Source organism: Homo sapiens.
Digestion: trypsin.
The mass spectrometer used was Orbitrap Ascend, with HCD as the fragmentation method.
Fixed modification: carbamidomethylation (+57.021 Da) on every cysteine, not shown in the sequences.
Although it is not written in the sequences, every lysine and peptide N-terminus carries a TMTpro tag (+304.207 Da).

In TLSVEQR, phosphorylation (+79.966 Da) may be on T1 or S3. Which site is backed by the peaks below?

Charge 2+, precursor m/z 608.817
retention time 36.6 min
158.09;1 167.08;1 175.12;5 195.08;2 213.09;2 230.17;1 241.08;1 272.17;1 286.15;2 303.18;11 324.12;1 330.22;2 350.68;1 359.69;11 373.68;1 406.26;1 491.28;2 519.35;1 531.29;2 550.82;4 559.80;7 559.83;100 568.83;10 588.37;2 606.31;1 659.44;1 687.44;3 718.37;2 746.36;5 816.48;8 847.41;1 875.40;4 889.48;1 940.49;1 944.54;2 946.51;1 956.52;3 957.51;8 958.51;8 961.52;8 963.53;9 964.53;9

The peptide is TLS[Phospho]VEQR; the site is S3. Ion evidence (b1 at 406.26 and b2 at 519.35) fits S3, not T1.

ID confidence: 99%
Peaks accounted for: 175.12 (y1); 303.18 (y2); 531.29 (y4); 406.26 (b1); 519.35 (b2); 158.09 (y1-NH3); 286.15 (y2-NH3); 588.37 (b3-H3PO4); 687.44 (b4-H3PO4); 816.48 (b5-H3PO4); 559.83 (precursor-H3PO4^2)